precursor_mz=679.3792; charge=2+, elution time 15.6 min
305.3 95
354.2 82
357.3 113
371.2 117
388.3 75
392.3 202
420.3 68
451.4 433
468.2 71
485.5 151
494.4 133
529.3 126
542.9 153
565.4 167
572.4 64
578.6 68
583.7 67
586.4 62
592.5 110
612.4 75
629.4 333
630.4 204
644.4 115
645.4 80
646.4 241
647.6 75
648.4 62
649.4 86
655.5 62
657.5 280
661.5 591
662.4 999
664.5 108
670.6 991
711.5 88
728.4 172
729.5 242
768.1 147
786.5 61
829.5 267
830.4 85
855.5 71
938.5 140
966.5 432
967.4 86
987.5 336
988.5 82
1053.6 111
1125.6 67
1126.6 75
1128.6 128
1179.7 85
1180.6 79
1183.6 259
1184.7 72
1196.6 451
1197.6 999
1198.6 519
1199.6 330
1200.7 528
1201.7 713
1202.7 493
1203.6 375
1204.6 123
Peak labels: 371.2 = y3 +PVR, 572.4 = y5 +SN, 629.4 = y6 +G, 728.4 = y7 +V, 829.5 = y8 +T, 966.5 = y9 +H, 392.3 = b1 +[TMTpro]-S, 529.3 = b2 +H, 630.4 = b3 +T, 729.5 = b4 +V, 786.5 = b5 +G, 987.5 = b7 +SN, 494.4 = b7(2+), 542.9 = b8(2+) +P, 1183.6 = b9 +V, 592.5 = b9(2+), 354.2 = y3-NH3, 468.2 = y4-NH3, 855.5 = b6-H2O, 485.5 = y4 or b7-H2O(2+), 711.5 = b4-H2O or y7-NH3, 670.6 = parent-H2O(2+), 830.4 = y8 13C, 967.4 = y9 13C, 988.5 = b7 13C, 1184.7 = b9 13C
Sequence: [TMTpro]-SHTVGSNPVR
Estimated probability: 99%
Chemical formula: C51[13C]7H97N17[15N]2O18; Bonds covered: 8 of 9; Measured neutral mass: 1356.744 Da

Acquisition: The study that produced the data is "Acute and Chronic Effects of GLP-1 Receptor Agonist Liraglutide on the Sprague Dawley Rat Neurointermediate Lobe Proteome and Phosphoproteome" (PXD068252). Taxon: Rattus norvegicus. Trypsin digestion, TMTpro 16-plex labelling, high pH reversed-phase fractionation (20 fractions), optional TiO2/FeNTA phosphopeptide enrichment, nano-LC-MS/MS on Orbitrap Fusion Lumos. The sample: material: neurointermediate lobe of pituitary; strain: Sprague Dawley; fraction: 12. Peptides were produced with trypsin as the protease. Instrument: Orbitrap Fusion Lumos; fragmentation: CID. Fragments were measured at unit resolution, so match them within 0.5 m/z.